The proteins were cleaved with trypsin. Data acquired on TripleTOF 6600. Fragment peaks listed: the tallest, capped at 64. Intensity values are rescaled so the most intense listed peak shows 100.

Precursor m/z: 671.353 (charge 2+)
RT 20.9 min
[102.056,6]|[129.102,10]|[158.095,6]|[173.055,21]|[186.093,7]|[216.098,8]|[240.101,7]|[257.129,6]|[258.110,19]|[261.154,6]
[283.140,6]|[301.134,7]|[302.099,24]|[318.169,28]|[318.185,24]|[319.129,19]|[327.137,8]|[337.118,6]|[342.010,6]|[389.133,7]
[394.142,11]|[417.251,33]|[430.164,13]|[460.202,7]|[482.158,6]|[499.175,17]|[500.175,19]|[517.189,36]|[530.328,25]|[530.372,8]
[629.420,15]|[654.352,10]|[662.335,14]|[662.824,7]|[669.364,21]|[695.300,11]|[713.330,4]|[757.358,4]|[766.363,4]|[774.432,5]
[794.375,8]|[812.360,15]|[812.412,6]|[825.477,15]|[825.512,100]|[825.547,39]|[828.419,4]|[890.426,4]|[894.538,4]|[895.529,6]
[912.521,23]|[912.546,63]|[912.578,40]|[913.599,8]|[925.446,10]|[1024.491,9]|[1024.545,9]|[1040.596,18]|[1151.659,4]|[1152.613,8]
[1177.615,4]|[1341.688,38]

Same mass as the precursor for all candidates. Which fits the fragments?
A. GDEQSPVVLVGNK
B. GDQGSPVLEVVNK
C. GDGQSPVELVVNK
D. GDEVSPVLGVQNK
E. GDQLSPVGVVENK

A fits best. Totals of matched b and y ions: 16 for A, 2 for B, 2 for C, 4 for D and 2 for E.

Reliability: 99%
Fragment annotation:
  261.154 y2
  318.185 y3
  417.251 y4
  530.328 y5
  629.420 y6
  825.512 y8
  912.546 y9
  1040.596 y10
  173.055 b2
  302.099 b3
  430.164 b4
  517.189 b5
  713.330 b7
  812.360 b8
  925.446 b9
  1024.545 b10
  129.102 y1-H2O
  894.538 y9-H2O
  895.529 y9-NH3
  1151.659 y11-H2O
  1152.613 y11-NH3
  499.175 b5-H2O
  500.175 b5-NH3
  695.300 b7-H2O
  794.375 b8-H2O
  1177.615 b12-H2O
  662.335 precursor-H2O(2+)
  662.824 precursor-NH3(2+)
  1341.688 precursor
  216.098 internal QS
  240.101 internal EQ-H2O
  258.110 internal EQ
  102.056 E immonium